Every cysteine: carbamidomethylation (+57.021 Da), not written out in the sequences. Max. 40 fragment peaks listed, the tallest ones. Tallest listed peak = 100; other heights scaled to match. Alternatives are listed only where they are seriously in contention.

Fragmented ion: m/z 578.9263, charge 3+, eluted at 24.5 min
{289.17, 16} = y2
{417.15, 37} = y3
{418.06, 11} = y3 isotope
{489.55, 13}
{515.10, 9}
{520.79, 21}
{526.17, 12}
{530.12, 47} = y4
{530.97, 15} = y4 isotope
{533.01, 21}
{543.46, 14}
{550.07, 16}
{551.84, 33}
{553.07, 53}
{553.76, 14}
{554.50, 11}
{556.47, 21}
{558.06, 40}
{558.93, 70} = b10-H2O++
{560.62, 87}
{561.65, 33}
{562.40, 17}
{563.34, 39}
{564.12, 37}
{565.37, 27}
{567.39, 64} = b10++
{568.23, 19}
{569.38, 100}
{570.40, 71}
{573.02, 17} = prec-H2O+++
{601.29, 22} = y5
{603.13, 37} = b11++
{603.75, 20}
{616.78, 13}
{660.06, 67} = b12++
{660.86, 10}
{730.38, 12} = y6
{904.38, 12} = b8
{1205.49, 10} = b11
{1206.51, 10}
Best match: IGADECEETEAIQNR, 0.90
Error: +2.5 ppm
Share of listed intensity explained: 36%
Bonds covered: 6 of 14
Order not shown by the fragments: I1-E8, N14-R15

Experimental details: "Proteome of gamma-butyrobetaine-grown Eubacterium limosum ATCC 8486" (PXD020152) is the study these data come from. The sample was taken from Eubacterium limosum. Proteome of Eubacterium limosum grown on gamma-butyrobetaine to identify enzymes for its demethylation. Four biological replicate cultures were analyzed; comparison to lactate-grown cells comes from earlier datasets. Conditions of this sample: strain: ATCC 8486; genome: CP019962.1; material: cells; treatment: gamma-butyrobetaine as growth substrate; dose: 50 mM; medium: defined anaerobic low salt medium. Protease for the digest: trypsin. Recorded on Orbitrap Fusion. Low-resolution MS/MS; allow 0.5 m/z on fragment masses.